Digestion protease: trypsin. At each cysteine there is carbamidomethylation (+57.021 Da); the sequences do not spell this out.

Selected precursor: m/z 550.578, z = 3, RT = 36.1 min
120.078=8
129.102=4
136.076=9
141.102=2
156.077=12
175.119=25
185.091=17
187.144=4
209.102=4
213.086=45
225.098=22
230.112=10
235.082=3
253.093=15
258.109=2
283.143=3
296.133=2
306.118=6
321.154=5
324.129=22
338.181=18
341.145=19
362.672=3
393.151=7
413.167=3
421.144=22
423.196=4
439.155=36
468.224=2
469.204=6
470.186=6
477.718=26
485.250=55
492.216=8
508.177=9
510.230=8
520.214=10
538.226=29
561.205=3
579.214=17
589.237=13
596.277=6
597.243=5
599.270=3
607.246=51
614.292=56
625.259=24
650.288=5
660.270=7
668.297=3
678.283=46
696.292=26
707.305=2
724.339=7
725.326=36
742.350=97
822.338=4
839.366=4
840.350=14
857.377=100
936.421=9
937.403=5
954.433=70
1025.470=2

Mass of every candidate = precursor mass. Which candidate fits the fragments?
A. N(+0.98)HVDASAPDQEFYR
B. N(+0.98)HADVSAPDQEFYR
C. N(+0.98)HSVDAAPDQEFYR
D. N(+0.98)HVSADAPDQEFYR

B, peptide N(+0.98)HADVSAPDQEFYR. Counting the matched b and y ions gives 13 for A, 15 for B, 12 for C and 13 for D.

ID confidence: 0.99
Fragment assignments: y1 (175.119), y2 (338.181), y3 (485.250), y4 (614.292), y5 (742.350), y6 (857.377), y7 (954.433), y7(2+) (477.718), y8 (1025.470), b2 (253.093), b3 (324.129), b4 (439.155), b5 (538.226), b6 (625.259), b7 (696.292), y2-NH3 (321.154), y3-NH3 (468.224), y4-H2O (596.277), y5-H2O (724.339), y5-NH3 (725.326), y5-H2O(2+) (362.672), y6-H2O (839.366), y6-NH3 (840.350), y7-H2O (936.421), y7-NH3 (937.403), y7-NH3(2+) (469.204), b2-H2O (235.082), b3-H2O (306.118), b4-H2O (421.144), b5-H2O (520.214), b6-H2O (607.246), b7-H2O (678.283), a2 (225.098), a3 (296.133), a5 (510.230), a7 (668.297), PD-CO internal (185.091), HA internal (209.102), PD internal (213.086), QE-CO internal (230.112), QE internal (258.109), PDQ internal (341.145), HADV internal (423.196), PDQE internal (470.186), imm(F) (120.078), imm(Y) (136.076)